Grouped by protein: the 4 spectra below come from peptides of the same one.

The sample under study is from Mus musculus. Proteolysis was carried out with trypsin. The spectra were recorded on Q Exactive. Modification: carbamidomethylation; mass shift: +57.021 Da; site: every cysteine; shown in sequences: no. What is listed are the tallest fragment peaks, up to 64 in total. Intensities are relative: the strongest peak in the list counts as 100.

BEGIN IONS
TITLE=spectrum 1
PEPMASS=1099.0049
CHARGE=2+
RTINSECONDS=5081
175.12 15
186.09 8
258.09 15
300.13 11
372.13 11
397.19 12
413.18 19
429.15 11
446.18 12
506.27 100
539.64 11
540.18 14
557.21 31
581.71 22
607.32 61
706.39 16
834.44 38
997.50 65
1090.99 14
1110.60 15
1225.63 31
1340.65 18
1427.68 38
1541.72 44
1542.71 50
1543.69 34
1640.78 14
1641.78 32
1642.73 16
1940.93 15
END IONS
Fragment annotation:
m/z 175.12: y1
m/z 506.27: y4
m/z 607.32: y5
m/z 706.39: y6
m/z 834.44: y7
m/z 997.50: y8
m/z 1110.60: y9
m/z 1225.63: y10
m/z 1541.72: y13
m/z 1640.78: y14
m/z 258.09: b2
m/z 372.13: b3
m/z 429.15: b4
m/z 557.21: b5
m/z 540.18: b5-NH3
m/z 186.09: GQ internal
m/z 300.13: NGQ internal
Matches:
  CPNGQVDSNDIYQVTPAYR (0.99)

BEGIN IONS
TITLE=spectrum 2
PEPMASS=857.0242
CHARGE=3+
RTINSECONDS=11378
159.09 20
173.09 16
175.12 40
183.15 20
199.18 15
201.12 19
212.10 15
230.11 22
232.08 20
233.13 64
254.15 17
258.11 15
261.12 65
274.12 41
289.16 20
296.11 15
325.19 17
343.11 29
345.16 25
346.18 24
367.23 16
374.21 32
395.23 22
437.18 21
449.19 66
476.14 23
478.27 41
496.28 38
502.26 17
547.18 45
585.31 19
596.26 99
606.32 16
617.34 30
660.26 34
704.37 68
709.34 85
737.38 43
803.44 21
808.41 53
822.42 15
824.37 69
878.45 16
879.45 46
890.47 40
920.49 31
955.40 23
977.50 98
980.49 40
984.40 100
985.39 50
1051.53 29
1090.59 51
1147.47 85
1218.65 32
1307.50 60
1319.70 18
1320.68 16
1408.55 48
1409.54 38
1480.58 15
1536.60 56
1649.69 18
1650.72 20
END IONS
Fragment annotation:
m/z 175.12: y1
m/z 289.16: y2
m/z 449.19: y3
m/z 596.26: y4
m/z 709.34: y5
m/z 824.37: y6
m/z 984.40: y7
m/z 1147.47: y8
m/z 1307.50: y9
m/z 1408.55: y10
m/z 1536.60: y12
m/z 1649.69: y13
m/z 955.40: y15++
m/z 476.14: b4
m/z 547.18: b5
m/z 660.26: b6
m/z 212.10: GAT-H2O internal
m/z 230.11: GAT internal
m/z 345.16: CAL internal
m/z 374.21: LPY internal
m/z 502.26: PYLGA internal
Matches:
  ADECALPYLGATCYCDLFCNR (0.99)
Probably co-isolated: LCYVALDFEQEM(+15.99)ATAASSSSLEK, charge 3, m/z 856.06; its peaks: b2 274.12, b3 437.18, y8 808.41, y9 879.45, y10 980.49, y11 1051.53

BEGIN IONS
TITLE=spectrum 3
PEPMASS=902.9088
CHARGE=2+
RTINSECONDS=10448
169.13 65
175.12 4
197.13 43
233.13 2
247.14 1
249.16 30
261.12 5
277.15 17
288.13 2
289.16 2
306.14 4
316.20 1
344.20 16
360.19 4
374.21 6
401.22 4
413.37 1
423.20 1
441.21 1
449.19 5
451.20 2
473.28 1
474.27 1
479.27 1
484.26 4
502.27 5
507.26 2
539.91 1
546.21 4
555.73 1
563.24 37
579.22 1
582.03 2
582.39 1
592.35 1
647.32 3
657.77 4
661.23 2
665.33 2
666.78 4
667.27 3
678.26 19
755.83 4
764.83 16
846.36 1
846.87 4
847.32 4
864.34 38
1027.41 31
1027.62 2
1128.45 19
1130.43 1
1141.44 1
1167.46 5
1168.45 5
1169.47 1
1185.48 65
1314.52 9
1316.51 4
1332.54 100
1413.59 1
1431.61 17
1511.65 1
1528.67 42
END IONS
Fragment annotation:
m/z 175.12: y1
m/z 289.16: y2
m/z 449.19: y3
m/z 563.24: y4
m/z 678.26: y5
m/z 864.34: y6
m/z 1027.41: y7
m/z 1128.45: y8
m/z 1185.48: y9
m/z 1332.54: y10
m/z 666.78: y10++
m/z 1431.61: y11
m/z 1528.67: y12
m/z 764.83: y12++
m/z 277.15: b2
m/z 374.21: b3
m/z 473.28: b4
m/z 546.21: y4-NH3
m/z 661.23: y5-NH3
m/z 847.32: y6-NH3
m/z 555.73: y8-H2O++
m/z 1167.46: y9-H2O
m/z 1168.45: y9-NH3
m/z 1314.52: y10-H2O
m/z 657.77: y10-H2O++
m/z 755.83: y12-H2O++
m/z 249.16: a2
m/z 169.13: PV-CO internal
m/z 197.13: PV internal
m/z 233.13: YP-CO internal
m/z 247.14: VF internal
m/z 261.12: YP internal
m/z 288.13: FGT-H2O internal
m/z 306.14: FGT internal
m/z 344.20: PVF internal
m/z 360.19: YPV internal
m/z 401.22: PVFG internal
m/z 451.20: TYW internal
m/z 502.27: PVFGT internal
m/z 507.26: YPVF internal
m/z 579.22: YWDN internal
m/z 665.33: PVFGTY internal
Matches:
  IYPVFGTYWDNCNR (0.99)

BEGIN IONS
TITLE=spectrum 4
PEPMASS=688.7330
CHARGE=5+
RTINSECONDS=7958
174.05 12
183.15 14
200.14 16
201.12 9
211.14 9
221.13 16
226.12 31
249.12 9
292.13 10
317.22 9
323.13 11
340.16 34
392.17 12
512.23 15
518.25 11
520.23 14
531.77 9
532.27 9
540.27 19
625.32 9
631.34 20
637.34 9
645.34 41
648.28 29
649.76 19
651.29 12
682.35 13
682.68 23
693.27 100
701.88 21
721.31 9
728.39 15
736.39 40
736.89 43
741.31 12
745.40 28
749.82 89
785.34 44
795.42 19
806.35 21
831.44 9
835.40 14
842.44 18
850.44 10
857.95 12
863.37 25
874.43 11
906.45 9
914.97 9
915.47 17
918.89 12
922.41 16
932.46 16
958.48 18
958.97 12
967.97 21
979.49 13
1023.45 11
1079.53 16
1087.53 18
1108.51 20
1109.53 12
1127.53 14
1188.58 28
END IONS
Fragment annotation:
m/z 392.17: y3
m/z 520.23: y4
m/z 648.28: y5
m/z 785.34: y6
m/z 922.41: y7
m/z 1023.45: y8
m/z 512.23: y8++
m/z 649.76: y10++
m/z 693.27: y11++
m/z 749.82: y12++
m/z 806.35: y13++
m/z 863.37: y14++
m/z 831.44: b8
m/z 1079.53: b10
m/z 540.27: b10++
m/z 645.34: b12++
m/z 701.88: b13++
m/z 745.40: b14++
m/z 857.95: b16++
m/z 914.97: b17++
m/z 741.31: y12-NH3++
m/z 918.89: y15-NH3++
m/z 736.39: b14-H2O++
m/z 906.45: b17-NH3++
m/z 183.15: PI-CO internal
m/z 201.12: SI internal
m/z 211.14: PI internal
m/z 226.12: PQ internal
m/z 340.16: PQN internal
m/z 736.89: b14-H2O++ isotope
m/z 915.47: b17++ isotope
Matches:
  VSIHSLGHM(+15.99)TPILSPQNLLSCDTHHQQGCR (0.99)
Probably co-isolated: KAGTQIENIEEDFRDGLK, charge 3, m/z 688.35; its peaks: b2 200.14, y3 317.22, b7 728.39, b8 842.44, y7 850.44

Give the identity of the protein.
Tubulointerstitial nephritis antigen-like (Tinagl1, Q99JR5).

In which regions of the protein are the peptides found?
ADECALPYLGATCYCDLFCNR (58-78), IYPVFGTYWDNCNR (110-123), VSIHSLGHMTPILSPQNLLSCDTHHQQGCR (241-270), CPNGQVDSNDIYQVTPAYR (326-344).

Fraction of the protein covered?
18% of the sequence (84 out of 466 residues).